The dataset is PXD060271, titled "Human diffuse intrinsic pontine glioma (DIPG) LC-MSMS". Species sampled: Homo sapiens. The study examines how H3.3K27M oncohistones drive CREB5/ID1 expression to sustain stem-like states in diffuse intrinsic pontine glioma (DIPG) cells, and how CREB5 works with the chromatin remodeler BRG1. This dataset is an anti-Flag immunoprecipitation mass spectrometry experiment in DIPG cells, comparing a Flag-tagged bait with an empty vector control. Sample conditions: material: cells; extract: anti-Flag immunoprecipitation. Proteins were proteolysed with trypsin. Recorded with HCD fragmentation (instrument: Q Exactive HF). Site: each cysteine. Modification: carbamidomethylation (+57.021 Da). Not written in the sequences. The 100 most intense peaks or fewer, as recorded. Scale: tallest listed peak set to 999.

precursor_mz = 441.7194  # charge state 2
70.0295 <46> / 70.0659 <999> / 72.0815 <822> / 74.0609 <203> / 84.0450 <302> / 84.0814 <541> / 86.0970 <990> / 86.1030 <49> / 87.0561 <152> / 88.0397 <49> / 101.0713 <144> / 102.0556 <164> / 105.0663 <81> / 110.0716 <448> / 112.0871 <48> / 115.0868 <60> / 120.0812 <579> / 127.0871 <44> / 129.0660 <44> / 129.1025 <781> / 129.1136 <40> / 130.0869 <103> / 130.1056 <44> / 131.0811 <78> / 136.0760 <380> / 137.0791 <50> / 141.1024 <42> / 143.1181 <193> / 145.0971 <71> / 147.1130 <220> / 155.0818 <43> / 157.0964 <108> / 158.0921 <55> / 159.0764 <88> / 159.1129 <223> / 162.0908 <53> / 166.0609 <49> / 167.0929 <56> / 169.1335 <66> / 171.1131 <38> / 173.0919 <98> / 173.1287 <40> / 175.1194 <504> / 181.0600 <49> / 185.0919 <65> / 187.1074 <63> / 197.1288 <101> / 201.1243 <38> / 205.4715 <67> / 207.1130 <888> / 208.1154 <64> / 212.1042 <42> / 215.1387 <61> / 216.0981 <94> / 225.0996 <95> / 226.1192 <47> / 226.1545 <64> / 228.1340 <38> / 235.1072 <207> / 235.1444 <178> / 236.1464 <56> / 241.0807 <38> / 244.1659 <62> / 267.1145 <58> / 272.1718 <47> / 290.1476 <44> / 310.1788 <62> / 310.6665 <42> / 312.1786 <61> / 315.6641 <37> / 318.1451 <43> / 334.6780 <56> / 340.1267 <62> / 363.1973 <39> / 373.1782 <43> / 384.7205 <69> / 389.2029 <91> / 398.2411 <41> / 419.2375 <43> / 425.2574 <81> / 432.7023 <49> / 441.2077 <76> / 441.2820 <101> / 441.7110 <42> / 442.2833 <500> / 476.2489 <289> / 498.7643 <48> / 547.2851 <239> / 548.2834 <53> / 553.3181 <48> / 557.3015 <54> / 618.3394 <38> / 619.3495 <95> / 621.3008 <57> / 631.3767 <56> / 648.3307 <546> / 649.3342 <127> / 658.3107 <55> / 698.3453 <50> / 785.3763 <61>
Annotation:
ion	m/z
immonium V	72.0815
immonium T	74.0609
immonium D	88.0397
immonium R-NH3	112.0871
immonium F	120.0812
immonium R	129.1136
y1-NH3	158.0921
y1	175.1194
a2	207.1130
a2 iso1	208.1154
b2	235.1072
y2	290.1476
y6-H2O²⁺	315.6641
b3-H2O	318.1451
y7-H2O²⁺	389.2029
y4	476.2489
y5	547.2851
y5 iso1	548.2834
y6	648.3307
y6 iso1	649.3342
Call: SFTASVDR, probability 98%
Theoretical neutral mass: 881.4243 Da
Error: -0.1 ppm
Matched intensity: 33%
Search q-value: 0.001
Source protein: Nucleolar protein 11 (NOL11, Q9H8H0)
Organism: Homo sapiens